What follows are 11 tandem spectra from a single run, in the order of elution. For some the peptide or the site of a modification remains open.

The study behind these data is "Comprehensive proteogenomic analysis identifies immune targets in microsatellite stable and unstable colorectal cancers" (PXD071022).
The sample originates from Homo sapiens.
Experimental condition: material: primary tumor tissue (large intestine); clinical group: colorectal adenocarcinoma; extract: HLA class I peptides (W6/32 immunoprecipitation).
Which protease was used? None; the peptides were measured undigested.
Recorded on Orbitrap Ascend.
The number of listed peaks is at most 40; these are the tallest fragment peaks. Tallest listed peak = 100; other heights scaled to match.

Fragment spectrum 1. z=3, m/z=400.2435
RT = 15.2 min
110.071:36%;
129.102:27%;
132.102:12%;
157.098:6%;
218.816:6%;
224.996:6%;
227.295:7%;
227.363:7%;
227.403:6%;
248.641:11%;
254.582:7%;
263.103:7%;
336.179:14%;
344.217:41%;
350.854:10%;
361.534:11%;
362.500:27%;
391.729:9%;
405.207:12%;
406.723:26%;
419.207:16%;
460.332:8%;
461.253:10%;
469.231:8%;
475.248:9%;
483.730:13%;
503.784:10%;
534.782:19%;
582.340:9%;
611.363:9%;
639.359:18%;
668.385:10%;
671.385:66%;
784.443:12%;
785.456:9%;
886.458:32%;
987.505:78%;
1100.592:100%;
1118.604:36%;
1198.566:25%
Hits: no peptide assigned

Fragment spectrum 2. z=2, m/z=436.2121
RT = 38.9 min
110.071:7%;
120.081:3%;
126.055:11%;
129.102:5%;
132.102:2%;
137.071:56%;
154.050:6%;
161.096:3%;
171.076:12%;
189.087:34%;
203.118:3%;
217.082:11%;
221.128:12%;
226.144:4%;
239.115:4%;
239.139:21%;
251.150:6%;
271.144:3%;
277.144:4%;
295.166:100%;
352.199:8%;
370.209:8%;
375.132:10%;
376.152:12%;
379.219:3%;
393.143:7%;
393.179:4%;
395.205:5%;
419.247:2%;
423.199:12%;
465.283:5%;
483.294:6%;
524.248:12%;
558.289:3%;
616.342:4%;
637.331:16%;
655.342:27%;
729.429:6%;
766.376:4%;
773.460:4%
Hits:
#1 SEGDIHTL 75%
Peaks accounted for:
y1+ 132.102
y3+ 370.209
y4+ 483.294
y6+ 655.342
b2+ 217.082
y3-H2O+ 352.199
y4-H2O+ 465.283
y6-H2O+ 637.331
y7-H2O+ 766.376
a2+ 189.087
internal GDIH 423.199
imm H 110.071

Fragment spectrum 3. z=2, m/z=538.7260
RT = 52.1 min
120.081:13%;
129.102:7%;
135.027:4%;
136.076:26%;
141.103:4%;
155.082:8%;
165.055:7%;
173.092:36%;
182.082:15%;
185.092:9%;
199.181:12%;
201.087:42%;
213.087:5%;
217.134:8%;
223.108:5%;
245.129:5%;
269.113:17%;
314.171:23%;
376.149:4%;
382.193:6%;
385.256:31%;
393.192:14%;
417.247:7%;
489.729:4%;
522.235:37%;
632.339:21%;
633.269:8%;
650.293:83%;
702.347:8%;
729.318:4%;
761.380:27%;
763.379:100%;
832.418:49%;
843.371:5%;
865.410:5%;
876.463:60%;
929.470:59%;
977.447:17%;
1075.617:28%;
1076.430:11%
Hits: no peptide assigned

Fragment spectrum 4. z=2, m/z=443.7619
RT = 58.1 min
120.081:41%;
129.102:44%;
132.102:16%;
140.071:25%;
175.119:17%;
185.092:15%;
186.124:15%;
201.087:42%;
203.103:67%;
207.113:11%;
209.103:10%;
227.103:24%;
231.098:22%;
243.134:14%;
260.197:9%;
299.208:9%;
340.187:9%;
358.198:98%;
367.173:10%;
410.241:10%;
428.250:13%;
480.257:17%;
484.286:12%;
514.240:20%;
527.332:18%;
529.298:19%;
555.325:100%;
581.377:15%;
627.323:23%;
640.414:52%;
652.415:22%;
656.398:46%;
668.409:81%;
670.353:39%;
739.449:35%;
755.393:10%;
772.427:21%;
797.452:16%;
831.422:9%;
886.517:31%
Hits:
#1 FSAHALKL 98%
Calculated mass: 885.5072 Da; Order taken from the database: H4-A5
Peaks accounted for:
y1+ 132.102
y2+ 260.197
y5+ 581.377
y6+ 652.415
y7+ 739.449
b5+ 514.240
b6+ 627.323
a2+ 207.113
prec+ 886.517
imm F 120.081

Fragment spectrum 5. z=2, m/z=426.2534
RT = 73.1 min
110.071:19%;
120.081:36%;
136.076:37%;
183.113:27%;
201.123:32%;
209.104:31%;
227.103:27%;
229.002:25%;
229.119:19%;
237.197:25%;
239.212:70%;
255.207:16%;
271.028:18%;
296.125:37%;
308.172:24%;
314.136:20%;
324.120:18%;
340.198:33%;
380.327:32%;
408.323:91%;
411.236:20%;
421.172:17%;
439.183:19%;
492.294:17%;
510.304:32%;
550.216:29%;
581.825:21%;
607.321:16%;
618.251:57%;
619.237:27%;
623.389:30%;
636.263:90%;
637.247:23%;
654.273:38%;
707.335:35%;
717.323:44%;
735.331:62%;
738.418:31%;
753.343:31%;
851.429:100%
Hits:
#1 LDIVAHAL 95%
Calculated mass: 850.4913 Da; Order taken from the database: H6-L8
Peaks accounted for:
y3+ 340.198
y4+ 411.236
y5+ 510.304
y6+ 623.389
y7+ 738.418
b2+ 229.119
a2+ 201.123
imm H 110.071

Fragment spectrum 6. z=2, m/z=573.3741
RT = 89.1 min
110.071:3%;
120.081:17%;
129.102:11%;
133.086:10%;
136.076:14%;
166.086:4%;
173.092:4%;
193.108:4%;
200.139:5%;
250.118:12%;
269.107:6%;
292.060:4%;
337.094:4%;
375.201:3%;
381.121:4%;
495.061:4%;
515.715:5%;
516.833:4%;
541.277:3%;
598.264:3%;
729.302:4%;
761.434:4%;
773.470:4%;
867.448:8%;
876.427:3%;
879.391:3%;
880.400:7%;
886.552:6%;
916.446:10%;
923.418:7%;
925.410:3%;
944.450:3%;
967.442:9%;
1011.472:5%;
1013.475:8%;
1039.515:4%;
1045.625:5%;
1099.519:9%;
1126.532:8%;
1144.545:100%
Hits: not identified

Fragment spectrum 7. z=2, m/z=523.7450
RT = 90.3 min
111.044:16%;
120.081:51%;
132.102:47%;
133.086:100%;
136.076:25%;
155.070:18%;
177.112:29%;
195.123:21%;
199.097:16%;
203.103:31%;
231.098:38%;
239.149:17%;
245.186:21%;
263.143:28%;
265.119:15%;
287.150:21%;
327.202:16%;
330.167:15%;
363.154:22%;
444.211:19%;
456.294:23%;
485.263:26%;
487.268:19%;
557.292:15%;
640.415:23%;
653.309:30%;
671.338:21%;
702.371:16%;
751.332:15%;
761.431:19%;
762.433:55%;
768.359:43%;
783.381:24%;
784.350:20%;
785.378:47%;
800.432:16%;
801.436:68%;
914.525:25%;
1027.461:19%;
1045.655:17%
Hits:
#1 FPDGHVMML 45%
Peaks accounted for:
y1+ 132.102
y2+ 263.143
b6+ 653.309
b7+ 784.350
imm F 120.081
Likely interfering peptide: TEVNLNNML (2+), giving b2+ 231.098, b3+ 330.167, b4+ 444.211, b5+ 557.292, b6+ 671.338, b7+ 785.378

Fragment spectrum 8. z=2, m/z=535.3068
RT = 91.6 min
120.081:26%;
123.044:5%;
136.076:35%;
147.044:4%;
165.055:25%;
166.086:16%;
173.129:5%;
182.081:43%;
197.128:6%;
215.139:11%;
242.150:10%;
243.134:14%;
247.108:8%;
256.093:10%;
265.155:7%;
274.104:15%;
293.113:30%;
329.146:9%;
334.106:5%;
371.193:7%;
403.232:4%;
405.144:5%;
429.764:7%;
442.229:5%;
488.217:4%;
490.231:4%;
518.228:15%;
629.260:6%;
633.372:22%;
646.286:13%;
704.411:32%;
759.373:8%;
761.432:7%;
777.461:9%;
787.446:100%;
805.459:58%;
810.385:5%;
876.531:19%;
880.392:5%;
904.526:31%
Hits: no confident match
Seems to contain ions of: ASDMLQLEY (2+), giving y1+ 182.081, b3+ 274.104, b4+ 405.144, b5+ 518.228, b6+ 646.286, b7+ 759.373

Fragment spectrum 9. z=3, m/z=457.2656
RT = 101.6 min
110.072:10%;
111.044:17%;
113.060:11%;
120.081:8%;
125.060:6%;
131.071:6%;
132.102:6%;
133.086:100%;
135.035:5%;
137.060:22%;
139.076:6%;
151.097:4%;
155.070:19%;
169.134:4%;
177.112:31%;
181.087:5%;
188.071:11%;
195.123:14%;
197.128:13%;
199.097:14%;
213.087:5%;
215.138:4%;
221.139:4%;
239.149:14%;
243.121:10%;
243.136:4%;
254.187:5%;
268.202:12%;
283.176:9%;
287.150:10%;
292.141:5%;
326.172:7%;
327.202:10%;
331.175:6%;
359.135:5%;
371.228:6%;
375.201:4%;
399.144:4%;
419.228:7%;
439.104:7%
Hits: no confident match

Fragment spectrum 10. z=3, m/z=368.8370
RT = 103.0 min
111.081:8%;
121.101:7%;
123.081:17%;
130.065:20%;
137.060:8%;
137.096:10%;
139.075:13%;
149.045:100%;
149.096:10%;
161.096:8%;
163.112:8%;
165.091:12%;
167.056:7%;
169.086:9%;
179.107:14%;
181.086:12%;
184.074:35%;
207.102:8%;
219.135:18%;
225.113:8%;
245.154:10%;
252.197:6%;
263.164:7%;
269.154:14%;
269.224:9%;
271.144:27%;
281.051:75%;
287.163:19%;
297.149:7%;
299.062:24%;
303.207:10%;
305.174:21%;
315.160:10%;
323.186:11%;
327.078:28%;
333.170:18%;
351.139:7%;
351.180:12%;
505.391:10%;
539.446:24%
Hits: not identified

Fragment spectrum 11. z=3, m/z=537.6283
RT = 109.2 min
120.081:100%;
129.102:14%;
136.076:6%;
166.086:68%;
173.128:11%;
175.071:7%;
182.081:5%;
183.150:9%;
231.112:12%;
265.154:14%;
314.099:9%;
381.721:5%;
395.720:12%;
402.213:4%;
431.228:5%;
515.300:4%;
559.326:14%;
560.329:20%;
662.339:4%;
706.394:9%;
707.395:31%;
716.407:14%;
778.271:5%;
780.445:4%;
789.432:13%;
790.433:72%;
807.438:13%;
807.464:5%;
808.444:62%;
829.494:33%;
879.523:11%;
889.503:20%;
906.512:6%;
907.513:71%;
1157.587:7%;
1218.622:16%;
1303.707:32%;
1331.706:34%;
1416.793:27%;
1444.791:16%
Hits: none found